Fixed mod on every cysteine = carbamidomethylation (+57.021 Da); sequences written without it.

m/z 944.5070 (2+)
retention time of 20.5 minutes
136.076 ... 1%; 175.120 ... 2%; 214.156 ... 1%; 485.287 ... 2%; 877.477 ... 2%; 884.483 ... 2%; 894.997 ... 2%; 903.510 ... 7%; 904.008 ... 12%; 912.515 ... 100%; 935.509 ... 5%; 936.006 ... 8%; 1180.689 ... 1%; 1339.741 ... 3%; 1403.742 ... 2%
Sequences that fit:
#1 QISRPSAAGINLM(ox)IGSTR (low)
Precursor neutral mass: 1886.999 Da
Ions assigned: precursor-17(2+) at 936.01 | precursor-18(2+) at 935.51 | y14-64 at 1339.74 | b4 at 485.29 | y14 at 1403.74 | y1 at 175.12 | a2 at 214.16

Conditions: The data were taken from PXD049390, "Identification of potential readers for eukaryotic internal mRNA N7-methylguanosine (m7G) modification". Species of origin: Homo sapiens. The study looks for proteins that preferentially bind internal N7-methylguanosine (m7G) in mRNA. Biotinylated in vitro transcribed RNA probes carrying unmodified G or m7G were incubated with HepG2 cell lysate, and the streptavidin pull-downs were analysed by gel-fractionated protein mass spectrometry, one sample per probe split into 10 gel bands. Conditions of this sample: strain: HepG2; material: cell lysate; extract: biotinylated RNA probe streptavidin pull-down; fraction: gel band 02. Enzymatic digestion was performed using trypsin. Source instrument: Orbitrap Fusion Lumos.